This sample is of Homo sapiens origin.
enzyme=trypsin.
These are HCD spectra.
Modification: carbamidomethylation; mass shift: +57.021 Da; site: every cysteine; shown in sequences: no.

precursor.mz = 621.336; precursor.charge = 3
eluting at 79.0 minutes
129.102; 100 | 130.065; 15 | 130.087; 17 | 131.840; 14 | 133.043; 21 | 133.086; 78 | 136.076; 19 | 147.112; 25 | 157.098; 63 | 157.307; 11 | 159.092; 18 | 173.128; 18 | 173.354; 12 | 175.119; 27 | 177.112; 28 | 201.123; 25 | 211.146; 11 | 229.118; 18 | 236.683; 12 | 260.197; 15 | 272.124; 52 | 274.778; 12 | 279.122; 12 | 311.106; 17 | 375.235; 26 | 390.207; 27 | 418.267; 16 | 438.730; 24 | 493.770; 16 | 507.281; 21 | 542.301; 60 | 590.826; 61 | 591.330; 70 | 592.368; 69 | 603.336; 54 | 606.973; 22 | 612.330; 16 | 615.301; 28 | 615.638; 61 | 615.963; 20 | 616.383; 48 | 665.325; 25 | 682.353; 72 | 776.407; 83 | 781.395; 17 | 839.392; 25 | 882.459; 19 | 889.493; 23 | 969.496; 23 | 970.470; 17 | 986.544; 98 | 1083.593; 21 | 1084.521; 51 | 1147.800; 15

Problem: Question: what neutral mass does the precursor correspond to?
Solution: A neutral mass of 1860.986 Da follows from (m/z − 1.00728) × 3.

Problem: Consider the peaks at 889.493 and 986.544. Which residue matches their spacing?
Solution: The peaks are 97.051 apart, matching proline (P) with residue mass 97.053.

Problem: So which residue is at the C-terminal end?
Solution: Residue: arginine (R).

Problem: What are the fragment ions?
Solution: 133.043 -> imm. C(cam), 175.119 -> y1, 375.235 -> y3, 493.770 -> y8++, 542.301 -> y9++, 590.826 -> y10++, 591.330 -> y10++ 13C, 616.383 -> y5, 665.325 -> b7-NH3, 682.353 -> b7, 776.407 -> y6, 889.493 -> y7, 986.544 -> y8, 1083.593 -> y9

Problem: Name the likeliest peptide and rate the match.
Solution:
  GPSQLQAPPPLCQITVR | 0.99

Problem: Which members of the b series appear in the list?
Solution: b7.